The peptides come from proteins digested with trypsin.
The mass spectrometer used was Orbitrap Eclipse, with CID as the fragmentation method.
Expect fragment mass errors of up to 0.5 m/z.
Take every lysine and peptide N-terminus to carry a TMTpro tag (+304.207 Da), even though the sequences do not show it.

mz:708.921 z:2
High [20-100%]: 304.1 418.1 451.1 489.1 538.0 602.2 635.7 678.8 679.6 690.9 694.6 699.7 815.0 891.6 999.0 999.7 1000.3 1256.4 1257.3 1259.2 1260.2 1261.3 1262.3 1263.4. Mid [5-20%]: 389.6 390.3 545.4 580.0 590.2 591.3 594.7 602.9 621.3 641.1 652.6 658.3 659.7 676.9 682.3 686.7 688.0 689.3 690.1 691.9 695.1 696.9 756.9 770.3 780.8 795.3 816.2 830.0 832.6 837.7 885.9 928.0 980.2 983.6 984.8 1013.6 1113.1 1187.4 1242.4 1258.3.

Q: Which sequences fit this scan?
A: {"IAIPALTEER": "99%"}

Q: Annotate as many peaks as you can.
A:
815.0,y7+
602.2,b3+
418.1,b1+
489.1,b2+
304.1,y2+
699.7,p-H2O++
816.2,y7+ isotope
1242.4,b9+
770.3,b5+
390.3,a1+

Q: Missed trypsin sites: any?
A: Missed cleavages: none.